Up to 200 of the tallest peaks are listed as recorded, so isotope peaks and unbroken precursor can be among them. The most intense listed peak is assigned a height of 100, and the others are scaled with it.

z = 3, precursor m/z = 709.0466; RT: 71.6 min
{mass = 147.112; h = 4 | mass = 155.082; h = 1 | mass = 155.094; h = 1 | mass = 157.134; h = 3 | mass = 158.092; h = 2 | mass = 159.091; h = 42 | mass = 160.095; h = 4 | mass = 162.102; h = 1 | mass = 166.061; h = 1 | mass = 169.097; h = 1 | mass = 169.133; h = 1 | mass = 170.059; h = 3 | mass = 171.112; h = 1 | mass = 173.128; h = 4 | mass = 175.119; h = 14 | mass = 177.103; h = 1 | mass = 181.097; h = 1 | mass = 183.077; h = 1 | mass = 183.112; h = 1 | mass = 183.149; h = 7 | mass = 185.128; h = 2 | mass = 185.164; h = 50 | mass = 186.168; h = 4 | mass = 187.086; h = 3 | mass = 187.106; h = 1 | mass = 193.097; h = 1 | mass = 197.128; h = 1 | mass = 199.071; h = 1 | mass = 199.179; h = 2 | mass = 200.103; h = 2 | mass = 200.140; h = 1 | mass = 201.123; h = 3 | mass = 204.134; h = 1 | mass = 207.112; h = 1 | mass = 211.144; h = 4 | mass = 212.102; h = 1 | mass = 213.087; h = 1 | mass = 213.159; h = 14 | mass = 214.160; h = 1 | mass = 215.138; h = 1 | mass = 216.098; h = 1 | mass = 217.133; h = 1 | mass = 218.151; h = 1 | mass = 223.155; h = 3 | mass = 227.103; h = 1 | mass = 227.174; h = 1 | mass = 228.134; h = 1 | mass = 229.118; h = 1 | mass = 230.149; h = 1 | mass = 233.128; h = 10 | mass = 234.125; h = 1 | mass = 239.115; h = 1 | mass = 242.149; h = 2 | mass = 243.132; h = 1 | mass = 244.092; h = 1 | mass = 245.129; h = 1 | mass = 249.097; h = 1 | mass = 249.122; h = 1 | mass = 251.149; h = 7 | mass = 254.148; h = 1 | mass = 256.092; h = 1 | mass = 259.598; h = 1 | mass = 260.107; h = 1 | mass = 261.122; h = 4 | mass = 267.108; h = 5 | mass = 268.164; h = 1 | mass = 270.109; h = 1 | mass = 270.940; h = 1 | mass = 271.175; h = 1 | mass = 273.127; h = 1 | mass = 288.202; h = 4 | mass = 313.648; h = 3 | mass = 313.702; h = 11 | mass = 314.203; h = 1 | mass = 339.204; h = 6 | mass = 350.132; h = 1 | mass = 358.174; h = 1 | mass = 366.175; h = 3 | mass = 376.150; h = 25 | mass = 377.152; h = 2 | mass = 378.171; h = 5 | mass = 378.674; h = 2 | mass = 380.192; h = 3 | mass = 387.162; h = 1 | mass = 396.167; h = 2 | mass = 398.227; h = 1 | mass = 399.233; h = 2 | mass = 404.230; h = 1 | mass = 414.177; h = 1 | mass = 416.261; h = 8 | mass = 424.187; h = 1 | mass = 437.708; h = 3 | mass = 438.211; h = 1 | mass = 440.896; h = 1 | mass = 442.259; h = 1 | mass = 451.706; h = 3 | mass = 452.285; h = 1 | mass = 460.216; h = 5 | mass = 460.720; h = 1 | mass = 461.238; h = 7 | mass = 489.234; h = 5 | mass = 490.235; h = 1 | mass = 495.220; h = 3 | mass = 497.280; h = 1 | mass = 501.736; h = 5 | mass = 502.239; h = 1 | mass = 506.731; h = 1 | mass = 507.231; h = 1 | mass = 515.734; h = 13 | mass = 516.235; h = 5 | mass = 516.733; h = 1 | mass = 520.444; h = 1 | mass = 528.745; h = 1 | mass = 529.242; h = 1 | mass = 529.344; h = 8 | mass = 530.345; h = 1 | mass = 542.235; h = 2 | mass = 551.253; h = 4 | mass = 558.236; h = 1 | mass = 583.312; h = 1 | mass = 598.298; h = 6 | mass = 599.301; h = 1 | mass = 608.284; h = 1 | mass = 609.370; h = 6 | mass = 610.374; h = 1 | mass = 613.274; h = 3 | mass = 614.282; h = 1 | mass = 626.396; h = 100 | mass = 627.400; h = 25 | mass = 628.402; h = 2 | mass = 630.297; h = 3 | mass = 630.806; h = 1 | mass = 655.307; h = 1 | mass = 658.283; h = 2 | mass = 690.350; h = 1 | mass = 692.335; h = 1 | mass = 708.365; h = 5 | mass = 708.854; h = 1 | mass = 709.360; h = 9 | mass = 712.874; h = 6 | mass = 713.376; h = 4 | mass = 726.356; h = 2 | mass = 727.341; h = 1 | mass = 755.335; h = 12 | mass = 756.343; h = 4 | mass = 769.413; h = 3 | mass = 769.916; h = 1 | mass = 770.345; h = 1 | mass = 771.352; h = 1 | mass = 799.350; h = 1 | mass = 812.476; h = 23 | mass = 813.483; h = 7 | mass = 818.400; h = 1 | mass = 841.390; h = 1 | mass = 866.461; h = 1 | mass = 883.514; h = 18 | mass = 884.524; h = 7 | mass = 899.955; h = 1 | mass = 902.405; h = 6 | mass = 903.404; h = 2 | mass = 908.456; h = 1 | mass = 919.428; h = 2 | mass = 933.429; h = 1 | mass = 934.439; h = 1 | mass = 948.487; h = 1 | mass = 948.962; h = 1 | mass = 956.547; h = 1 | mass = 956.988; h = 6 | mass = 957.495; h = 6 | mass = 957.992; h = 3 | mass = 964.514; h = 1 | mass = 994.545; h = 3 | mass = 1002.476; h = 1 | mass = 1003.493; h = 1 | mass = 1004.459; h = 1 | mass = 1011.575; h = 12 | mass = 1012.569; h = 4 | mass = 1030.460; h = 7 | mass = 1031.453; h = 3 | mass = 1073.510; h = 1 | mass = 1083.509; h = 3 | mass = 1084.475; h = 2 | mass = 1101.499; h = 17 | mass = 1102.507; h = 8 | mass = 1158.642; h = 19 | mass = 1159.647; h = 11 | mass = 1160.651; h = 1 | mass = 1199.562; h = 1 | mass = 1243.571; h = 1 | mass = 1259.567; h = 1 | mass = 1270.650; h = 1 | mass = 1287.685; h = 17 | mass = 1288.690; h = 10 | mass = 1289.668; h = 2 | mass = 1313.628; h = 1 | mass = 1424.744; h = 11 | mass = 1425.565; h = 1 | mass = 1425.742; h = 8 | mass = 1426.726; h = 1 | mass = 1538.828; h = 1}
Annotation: 626.396 = y5, 185.164 = a2, 159.091 = imm(W), 376.150 = PYD internal, 627.400 = y5 13C, 812.476 = y6, 1158.642 = y9, 883.514 = y7, 1287.685 = y10, 175.119 = y1, 213.159 = b2, 755.335 = PYDIHE internal, 1011.575 = y8, 1424.744 = y11, 1159.647 = y9 13C, 313.702 = y5²⁺, 1288.690 = y10 13C, 233.128 = PY-CO internal, 416.261 = y3, 529.344 = y4, 1425.742 = y11 13C, 813.483 = y6 13C, 251.149 = IH internal, 183.149 = LP-CO internal, 884.524 = y7 13C, 339.204 = PIQ internal, 609.370 = y5-NH3, 712.874 = y11²⁺, 957.495 = y15²⁺ 13C, 956.988 = y15²⁺, 489.234 = LPYD internal, 267.108 = HE internal, 261.122 = PY internal, 713.376 = y11²⁺ 13C, 756.343 = PYDIHE internal 13C, 211.144 = LP internal, 160.095 = imm(W) 13C, 288.202 = y2, 186.168 = a2 13C, 366.175 = DIH internal, 769.413 = y12²⁺, 994.545 = y8-NH3, 201.123 = DI-CO internal, 957.992 = y15²⁺ 13C2, 380.192 = IHE internal, 495.220 = DIHE internal, 223.155 = IH-CO internal, 158.092 = y1-NH3, 377.152 = PYD internal 13C, 542.235 = HEFQ internal, 242.149 = IQ internal, 399.233 = y3-NH3, 396.167 = HEF-H2O internal, 628.402 = y5 13C2, 200.103 = QA internal, 414.177 = HEF internal, 452.285 = PIQL internal, 908.456 = y14²⁺, 610.374 = y5-NH3 13C, 249.097 = HE-H2O internal, 1160.651 = y9 13C2, 899.955 = y14-NH3²⁺, 239.115 = HE-CO internal, 529.242 = YDIH internal, 314.203 = y5²⁺ 13C, 1270.650 = y10-NH3, 229.118 = DI internal, 490.235 = LPYD internal 13C, 769.916 = y12²⁺ 13C, 530.345 = y4 13C, 271.175 = y2-NH3, 398.227 = y6-NH3²⁺, 442.259 = y7²⁺
Plausible peptides:
1. VLPYDIHEFQAWPIQLR (99%)
Molecular formula: C102H149N25O25
Monoisotopic mass: 2124.1156 Da
Error: +1.1 ppm
Share of listed intensity explained: 71%
Backbone bonds with an ion: 14 of 16
Protein's organism: Phaeodactylum tricornutum
Neutral mass: 2124.118 Da
Stretches of unproven order: V1-L2, Y4-D5

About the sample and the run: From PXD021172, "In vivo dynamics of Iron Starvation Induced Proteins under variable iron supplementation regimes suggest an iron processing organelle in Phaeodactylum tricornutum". Sample from Phaeodactylum tricornutum. Conditions of this sample: material: cells. The proteins had been digested by trypsin. Measured on Q Exactive Plus.